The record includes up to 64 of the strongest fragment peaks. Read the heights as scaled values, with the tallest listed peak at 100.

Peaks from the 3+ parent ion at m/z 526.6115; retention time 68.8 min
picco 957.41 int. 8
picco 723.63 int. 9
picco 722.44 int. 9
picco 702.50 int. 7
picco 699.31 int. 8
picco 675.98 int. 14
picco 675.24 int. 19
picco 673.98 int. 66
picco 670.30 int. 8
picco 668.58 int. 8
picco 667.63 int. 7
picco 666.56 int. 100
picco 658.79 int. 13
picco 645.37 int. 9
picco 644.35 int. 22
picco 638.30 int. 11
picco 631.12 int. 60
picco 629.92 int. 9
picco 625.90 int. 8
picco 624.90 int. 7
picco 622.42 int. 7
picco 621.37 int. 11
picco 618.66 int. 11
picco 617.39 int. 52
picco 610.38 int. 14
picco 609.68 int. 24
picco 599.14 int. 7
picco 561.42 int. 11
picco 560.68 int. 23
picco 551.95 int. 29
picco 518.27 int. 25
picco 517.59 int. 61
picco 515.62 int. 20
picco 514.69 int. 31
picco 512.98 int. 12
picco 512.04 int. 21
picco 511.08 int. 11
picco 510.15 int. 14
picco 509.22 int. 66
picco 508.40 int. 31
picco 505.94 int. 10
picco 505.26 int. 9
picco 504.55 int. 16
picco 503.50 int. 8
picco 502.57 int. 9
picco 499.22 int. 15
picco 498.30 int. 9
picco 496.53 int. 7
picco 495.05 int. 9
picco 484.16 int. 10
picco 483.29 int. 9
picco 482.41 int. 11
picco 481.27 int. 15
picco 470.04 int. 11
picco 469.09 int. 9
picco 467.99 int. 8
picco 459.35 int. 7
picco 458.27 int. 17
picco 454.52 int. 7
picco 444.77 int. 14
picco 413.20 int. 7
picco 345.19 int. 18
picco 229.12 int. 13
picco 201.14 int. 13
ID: DIIQEAGETYLIGR (99%)
Formula: C69H112N18O24
Calculated monoisotopic mass: 1576.8097 Da
Error: +1.9 ppm
Matched intensity: 36%
Organism: Clostridioides difficile
Annotated peaks: 345.19 -> y3 +IGR | 458.27 -> y4 +L | 621.37 -> y5 +Y | 722.44 -> y6 +T | 675.24 -> y12^2 | 229.12 -> b2 +DI | 599.14 -> b5 +IQE | 670.30 -> b6 +A | 957.41 -> b9 +GET | 560.68 -> b10^2 +Y | 617.39 -> b11^2 +L | 673.98 -> b12^2 +I | 702.50 -> b13^2 +G | 666.56 -> y12-H2O^2 | 551.95 -> b10-H2O^2 | 201.14 -> a2 | 459.35 -> y4 M+1

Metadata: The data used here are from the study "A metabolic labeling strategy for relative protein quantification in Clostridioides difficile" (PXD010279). The sample is from Clostridioides difficile 630. Sample details: strain: 630Δerm; material: cells; extract: cytosolic protein fraction; medium: brain heart infusion (BHI) complex medium; time: early stationary phase; internal standard: 15N-labelled cells grown on 15N-CDCM. The proteins underwent trypsin digestion. Instrument and fragmentation method: LTQ Orbitrap Velos, CID. Fragments were measured at unit resolution, so match them within 0.5 m/z.